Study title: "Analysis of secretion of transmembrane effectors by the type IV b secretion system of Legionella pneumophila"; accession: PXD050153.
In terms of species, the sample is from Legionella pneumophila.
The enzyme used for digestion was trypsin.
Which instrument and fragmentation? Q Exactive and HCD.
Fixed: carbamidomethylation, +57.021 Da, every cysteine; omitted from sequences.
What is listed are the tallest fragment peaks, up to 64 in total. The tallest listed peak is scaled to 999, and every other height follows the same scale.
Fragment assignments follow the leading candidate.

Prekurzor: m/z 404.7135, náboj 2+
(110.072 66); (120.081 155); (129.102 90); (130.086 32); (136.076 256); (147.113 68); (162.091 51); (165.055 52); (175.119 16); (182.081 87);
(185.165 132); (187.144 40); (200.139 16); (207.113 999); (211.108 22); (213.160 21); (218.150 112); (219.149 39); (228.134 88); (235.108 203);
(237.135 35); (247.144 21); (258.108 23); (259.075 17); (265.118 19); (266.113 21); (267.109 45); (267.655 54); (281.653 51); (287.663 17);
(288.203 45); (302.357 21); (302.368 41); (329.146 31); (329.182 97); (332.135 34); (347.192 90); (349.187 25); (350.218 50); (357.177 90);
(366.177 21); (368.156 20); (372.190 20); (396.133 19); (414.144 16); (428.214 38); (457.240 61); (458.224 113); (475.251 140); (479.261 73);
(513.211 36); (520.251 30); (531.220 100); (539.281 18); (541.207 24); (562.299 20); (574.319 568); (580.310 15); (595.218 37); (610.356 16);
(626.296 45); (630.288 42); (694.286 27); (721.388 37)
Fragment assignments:
y1: 147.113
y2: 218.150
y3: 347.192
y4: 475.251
y5: 574.319
y5^2: 287.663
y6: 721.388
b2: 235.108
y1-18: 129.102
y1-17: 130.086
y2-18: 200.139
y3-18: 329.182
y4-18: 457.240
y4-17: 458.224
a2: 207.113
int. FV-28: 219.149
int. VQ: 228.134
int. FV: 247.144
int. QE: 258.108
int. QEA: 329.146
int. VQE: 357.177
int. VQEA: 428.214
imm(F): 120.081
Potential peptides:
  SFVQEAK, probability 0.99
Calculated mass: 807.4127 Da
Precursor mass error: -0.3 ppm
Matched intensity: 64%
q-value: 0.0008
Residues the ladder does not order: none